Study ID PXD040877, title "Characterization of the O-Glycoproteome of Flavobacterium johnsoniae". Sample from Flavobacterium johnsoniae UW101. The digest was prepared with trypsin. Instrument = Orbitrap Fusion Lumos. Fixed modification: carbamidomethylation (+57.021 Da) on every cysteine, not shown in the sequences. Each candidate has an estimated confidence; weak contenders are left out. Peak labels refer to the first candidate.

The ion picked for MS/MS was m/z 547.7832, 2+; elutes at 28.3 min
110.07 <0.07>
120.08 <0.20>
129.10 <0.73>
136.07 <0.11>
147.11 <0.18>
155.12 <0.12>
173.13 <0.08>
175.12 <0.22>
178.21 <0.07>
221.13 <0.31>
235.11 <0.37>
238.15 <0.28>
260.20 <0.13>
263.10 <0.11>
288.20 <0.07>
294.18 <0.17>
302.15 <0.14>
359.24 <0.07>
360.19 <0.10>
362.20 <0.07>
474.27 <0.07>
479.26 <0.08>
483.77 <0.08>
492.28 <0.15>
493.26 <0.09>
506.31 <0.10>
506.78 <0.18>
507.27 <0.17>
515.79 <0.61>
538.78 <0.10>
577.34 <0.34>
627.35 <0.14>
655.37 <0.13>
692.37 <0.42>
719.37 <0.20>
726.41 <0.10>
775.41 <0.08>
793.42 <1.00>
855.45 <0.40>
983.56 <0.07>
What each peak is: {"y1 +R": 175.12, "y2 +L": 288.20, "y3 +A": 359.24, "y4 +F": 506.31, "y5 +A": 577.34, "y6 +D": 692.37, "y7 +T": 793.42, "b2 +(ac)-MK": 302.15, "y7-H2O": 775.41, "precursor-H2O 2+": 538.78, "imm. F": 120.08}
Best match: (ac)-MKTDAFALR (0.90) or MK(ac)TDAFALR (0.10)
PTMs: acetylation on the N-terminus | Formula: C48H79N13O14S | Calculated mass: 1093.5590 Da | Precursor mass error: -6.5 ppm | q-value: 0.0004 | From protein: Glycine dehydrogenase (decarboxylating) (gcvP, A5FMT0) | Protein positions: 1-9 | Taxon: Flavobacterium johnsoniae | Observed mass: 1093.552 Da